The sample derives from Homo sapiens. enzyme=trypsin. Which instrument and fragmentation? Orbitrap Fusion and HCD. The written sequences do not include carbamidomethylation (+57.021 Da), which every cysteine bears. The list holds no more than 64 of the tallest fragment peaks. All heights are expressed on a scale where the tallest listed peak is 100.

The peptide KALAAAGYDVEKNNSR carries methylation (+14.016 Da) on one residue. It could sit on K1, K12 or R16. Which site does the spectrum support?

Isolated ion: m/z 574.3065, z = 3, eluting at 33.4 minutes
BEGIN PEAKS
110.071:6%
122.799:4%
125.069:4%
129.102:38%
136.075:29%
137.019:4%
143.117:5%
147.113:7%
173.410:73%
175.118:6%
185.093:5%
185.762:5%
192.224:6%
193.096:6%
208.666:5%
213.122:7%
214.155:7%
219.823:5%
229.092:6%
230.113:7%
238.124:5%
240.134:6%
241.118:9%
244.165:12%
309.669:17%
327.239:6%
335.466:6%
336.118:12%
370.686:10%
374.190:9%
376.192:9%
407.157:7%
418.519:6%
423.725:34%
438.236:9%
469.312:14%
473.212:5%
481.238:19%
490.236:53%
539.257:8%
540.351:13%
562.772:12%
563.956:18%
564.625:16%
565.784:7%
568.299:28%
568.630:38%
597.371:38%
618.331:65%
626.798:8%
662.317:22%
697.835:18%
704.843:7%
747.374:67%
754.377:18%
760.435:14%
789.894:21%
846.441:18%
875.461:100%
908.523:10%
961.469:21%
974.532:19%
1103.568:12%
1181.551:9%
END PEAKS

The modification is placed on K1, which gives K(me)ALAAAGYDVEKNNSR. When tested against y5 at 618.331, y6 at 747.374 and b9 at 875.461, the placement at K1 holds and the placement at K12 does not. A modification at K1 accounts for y5 at 618.331, y6 at 747.374 and b9 at 875.461, whereas one at R16 does not.

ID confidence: very likely, 90%
Matched peaks: 875.461 -> b9, 747.374 -> y6, 618.331 -> y5, 490.236 -> y4, 597.371 -> b7, 568.630 -> p-NH3^3, 423.725 -> y7^2, 136.075 -> immonium Y, 568.299 -> p-H2O^3, 662.317 -> y12^2, 961.469 -> y8, 789.894 -> y15^2, 481.238 -> y8^2, 974.532 -> b10, 697.835 -> y13^2, 754.377 -> y14^2, 846.441 -> y7, 309.669 -> y5^2, 469.312 -> b5, 760.435 -> b8, 540.351 -> b6, 562.772 -> y9^2, 336.118 -> internal GYD, 1103.568 -> b11, 1181.551 -> y10, 438.236 -> b9^2, 376.192 -> y3, 374.190 -> y6^2, 626.798 -> y11^2, 407.157 -> internal AGYD, 214.155 -> b2, 175.118 -> y1, 327.239 -> b3, 229.092 -> internal NN, 473.212 -> y4-NH3